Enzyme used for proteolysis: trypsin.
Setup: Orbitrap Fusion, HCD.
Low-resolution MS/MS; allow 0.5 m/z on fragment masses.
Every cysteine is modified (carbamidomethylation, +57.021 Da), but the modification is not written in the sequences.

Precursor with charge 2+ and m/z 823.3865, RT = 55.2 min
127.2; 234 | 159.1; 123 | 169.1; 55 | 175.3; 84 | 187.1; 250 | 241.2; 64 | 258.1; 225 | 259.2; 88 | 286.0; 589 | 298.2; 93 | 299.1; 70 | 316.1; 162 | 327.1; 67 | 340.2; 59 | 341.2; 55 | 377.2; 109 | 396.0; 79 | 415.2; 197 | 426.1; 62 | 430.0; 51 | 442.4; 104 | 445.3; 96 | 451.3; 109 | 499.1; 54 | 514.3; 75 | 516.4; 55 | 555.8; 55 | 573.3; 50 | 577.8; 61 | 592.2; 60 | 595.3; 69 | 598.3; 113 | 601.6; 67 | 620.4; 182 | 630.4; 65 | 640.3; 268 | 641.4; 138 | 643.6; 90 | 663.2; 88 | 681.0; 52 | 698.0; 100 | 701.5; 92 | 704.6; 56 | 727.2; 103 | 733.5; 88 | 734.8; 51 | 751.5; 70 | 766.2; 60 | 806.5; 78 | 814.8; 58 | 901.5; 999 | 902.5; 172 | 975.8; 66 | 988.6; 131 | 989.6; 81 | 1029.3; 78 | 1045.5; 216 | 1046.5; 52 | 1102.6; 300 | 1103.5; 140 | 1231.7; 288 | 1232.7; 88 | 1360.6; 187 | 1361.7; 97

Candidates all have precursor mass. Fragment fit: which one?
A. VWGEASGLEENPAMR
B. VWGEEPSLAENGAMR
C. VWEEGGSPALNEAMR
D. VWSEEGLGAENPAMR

Answer: C
Tally of matched b and y ions: 7 for A, 8 for B, 15 for C and 5 for D.

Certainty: secure
Peaks accounted for:
159.1 imm. W
175.3 y1+
258.1 a2+
286.0 b2+
377.2 y3+
415.2 b3+
442.4 y8-H2O++
451.3 y8++
516.4 a4+
573.3 a5+
620.4 y5+
630.4 a6+
640.3 b6-H2O+
641.4 b6-H2O+ isotope
681.0 y13++
727.2 b7-H2O+
733.5 y6+
901.5 y8+
902.5 y8+ isotope
988.6 y9+
989.6 y9+ isotope
1045.5 y10+
1046.5 y10+ isotope
1102.6 y11+
1103.5 y11+ isotope
1231.7 y12+
1232.7 y12+ isotope
1360.6 y13+
1361.7 y13+ isotope